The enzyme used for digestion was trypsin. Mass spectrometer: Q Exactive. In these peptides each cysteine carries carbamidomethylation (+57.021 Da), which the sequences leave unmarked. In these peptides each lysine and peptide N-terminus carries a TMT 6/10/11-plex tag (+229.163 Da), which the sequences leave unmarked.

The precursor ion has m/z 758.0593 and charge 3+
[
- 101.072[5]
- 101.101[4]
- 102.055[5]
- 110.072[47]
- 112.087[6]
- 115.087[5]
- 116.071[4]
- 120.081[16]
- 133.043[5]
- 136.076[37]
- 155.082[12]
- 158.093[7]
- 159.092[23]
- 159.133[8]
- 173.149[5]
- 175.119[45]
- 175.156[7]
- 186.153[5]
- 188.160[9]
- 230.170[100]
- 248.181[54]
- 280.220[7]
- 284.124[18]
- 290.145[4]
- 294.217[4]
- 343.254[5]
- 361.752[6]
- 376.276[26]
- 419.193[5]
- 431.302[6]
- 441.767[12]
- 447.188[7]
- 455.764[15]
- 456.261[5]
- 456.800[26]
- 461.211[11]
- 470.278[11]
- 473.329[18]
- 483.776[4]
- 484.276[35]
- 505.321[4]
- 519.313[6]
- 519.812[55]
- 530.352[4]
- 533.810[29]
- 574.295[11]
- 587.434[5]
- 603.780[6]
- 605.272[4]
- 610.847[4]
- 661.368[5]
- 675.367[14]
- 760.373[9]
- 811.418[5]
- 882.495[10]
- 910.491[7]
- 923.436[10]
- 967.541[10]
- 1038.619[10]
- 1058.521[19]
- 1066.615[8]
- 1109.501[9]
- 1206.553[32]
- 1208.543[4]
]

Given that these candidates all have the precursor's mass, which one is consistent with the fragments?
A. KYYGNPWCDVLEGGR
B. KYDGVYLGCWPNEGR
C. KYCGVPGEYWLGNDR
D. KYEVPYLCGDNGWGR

Best fit: C

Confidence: 99%
Peak identities:
m/z 175.119: y_1 +R
m/z 290.145: y_2 +D
m/z 461.211: y_4 +GN
m/z 574.295: y_5 +L
m/z 760.373: y_6 +W
m/z 923.436: y_7 +Y
m/z 1109.501: y_9 +GE
m/z 1206.553: y_10 +P
m/z 603.780: y_10²⁺
m/z 587.434: b_1 +K
m/z 294.217: b_1²⁺
m/z 455.764: b_3²⁺ +YC
m/z 967.541: b_4 +G
m/z 484.276: b_4²⁺
m/z 1066.615: b_5 +V
m/z 533.810: b_5²⁺
m/z 610.847: b_7²⁺ +PG
m/z 675.367: b_8²⁺ +E
m/z 158.093: y_1-NH3
m/z 1038.619: a_5
m/z 284.124: int(PGE)
m/z 447.188: int(PGEY)
m/z 102.055: Imm-E
m/z 112.087: Imm-R-NH3
m/z 133.043: Imm-C(cam)
m/z 136.076: Imm-Y
m/z 159.092: Imm-W
m/z 230.170: intact tag